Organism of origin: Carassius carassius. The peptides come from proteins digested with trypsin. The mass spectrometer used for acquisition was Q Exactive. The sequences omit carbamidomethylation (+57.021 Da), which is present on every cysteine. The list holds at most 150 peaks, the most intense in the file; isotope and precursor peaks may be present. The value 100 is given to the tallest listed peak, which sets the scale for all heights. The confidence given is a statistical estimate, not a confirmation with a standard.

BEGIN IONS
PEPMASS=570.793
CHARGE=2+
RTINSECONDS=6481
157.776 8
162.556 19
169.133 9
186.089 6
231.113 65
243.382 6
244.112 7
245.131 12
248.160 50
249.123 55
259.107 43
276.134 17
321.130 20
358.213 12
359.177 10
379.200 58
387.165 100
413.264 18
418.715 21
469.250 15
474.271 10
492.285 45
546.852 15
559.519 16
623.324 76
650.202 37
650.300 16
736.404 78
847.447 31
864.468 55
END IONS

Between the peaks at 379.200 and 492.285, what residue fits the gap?
Gap: 113.085 | Match: leucine or isoleucine (L/I) | Residue mass: 113.084

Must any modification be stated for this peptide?
No, nothing to report.

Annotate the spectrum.
| m/z | ion |
|---|---|
| 245.131 | internal LM |
| 248.160 | y2 |
| 249.123 | a2 |
| 259.107 | b2-H2O |
| 276.134 | internal FQ |
| 358.213 | internal LML |
| 379.200 | y3 |
| 387.165 | b3-H2O |
| 474.271 | y4-H2O |
| 492.285 | y4 |
| 623.324 | y5 |
| 736.404 | y6 |
| 847.447 | y7-NH3 |
| 864.468 | y7 |

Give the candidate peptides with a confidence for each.
EFQLMLMTK
Assignment confidence: 99%

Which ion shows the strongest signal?
Peak at m/z 387.165, assigned b3-H2O: the first 3 residues (EFQ), charge 1+ after loss of water.

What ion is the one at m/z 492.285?
It is y4 at m/z 492.285: the last 4 residues (LMTK), charge 1+.